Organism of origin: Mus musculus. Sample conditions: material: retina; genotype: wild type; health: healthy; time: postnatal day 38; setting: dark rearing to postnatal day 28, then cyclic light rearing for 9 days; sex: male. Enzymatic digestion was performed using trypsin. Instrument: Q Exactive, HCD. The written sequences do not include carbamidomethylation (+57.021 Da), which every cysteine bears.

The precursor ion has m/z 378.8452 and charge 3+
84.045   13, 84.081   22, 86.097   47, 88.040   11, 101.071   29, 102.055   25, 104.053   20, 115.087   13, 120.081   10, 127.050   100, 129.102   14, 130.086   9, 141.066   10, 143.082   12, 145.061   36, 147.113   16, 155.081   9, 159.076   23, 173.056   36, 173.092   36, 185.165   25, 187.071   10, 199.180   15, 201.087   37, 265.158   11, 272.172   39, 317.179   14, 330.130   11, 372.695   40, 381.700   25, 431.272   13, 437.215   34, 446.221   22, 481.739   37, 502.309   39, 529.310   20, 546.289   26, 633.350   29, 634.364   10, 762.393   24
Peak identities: y1 = 147.113, y3 = 431.272, y4 = 502.309, y5 = 633.350, y5^2 = 317.179, y6 = 762.393, y6^2 = 381.700, y7^2 = 446.221, y8^2 = 481.739, b2 = 173.056, y1-H2O = 129.102, y1-NH3 = 130.086, y6-H2O^2 = 372.695, y7-H2O^2 = 437.215, a2 = 145.061, int. DA-CO = 159.076, int. AE-CO = 173.092, int. DA = 187.071, int. AE = 201.087, int. AEE = 330.130, immonium E-H2O = 84.045, immonium K-NH3 = 84.081, immonium D = 88.040, immonium Q = 101.071, immonium E = 102.055, immonium M = 104.053
Ranked matches: {"GDAEEMAQRK": "near certain, 99%"}
Elemental formula: C44H75N15O18S
Theoretical neutral mass: 1133.5135 Da
Precursor mass error: +0.2 ppm
Cleavages seen: 7 of 9
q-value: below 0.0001
Source protein: Band 4.1-like protein 2 (Epb41l2, O70318)
Residues: 126-135
Organism: Mus musculus
Stretches of unproven order: G1-D2, Q8-R9